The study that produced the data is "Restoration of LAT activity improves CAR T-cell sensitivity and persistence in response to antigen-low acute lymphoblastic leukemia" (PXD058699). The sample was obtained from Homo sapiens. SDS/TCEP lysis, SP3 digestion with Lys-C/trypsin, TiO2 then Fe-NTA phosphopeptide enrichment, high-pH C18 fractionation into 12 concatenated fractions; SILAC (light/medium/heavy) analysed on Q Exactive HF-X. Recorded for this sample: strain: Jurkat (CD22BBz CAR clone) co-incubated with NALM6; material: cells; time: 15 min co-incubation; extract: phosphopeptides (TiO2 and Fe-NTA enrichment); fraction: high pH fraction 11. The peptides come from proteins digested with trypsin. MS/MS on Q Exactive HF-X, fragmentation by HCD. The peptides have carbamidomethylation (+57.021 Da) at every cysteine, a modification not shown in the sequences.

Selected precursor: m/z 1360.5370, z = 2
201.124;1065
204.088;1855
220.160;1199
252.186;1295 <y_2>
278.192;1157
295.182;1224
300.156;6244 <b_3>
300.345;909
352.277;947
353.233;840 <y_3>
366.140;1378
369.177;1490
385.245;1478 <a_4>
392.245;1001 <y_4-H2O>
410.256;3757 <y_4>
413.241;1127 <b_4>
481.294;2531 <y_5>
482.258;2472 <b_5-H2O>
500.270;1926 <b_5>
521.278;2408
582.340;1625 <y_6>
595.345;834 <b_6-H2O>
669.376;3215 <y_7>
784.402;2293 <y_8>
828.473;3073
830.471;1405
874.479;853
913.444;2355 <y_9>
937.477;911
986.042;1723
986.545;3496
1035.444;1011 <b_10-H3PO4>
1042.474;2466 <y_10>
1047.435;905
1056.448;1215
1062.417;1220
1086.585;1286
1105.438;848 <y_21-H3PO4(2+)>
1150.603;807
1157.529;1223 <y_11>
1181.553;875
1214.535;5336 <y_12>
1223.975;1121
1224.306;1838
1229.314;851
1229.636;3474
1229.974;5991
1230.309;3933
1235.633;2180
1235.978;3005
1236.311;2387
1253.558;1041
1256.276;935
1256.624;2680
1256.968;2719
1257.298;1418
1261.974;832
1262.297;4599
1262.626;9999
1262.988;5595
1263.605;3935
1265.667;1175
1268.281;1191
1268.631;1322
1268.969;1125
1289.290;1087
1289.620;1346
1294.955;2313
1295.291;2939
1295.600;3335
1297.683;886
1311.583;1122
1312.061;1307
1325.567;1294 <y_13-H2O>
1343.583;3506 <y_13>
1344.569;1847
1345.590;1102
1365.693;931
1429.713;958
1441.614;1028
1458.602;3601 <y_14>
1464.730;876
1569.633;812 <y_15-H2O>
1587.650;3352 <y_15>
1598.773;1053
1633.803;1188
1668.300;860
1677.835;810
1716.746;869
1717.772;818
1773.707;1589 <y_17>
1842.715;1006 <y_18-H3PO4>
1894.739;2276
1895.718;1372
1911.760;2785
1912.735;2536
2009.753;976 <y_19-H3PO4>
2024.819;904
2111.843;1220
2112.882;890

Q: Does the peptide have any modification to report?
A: Yes, the peptide has phosphorylation on S7, phosphorylation on S8 and a SILAC label on K25.

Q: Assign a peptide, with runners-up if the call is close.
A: ALDISLS[+79.9663]S[+79.9663]GEEDEGDEEDSTAGTTK[+4.0251]
Conf.: probable

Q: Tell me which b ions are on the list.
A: b3, b4 and b5.

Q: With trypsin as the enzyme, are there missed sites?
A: No missed cleavages.

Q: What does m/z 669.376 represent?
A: That peak, m/z 669.376, is y_7: the last 7 residues (STAGTTK), charge 1+.

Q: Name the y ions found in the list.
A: y2, y3, y4, y5, y6, y7, y8, y9, y10, y11, y12, y13, y14, y15 and y17.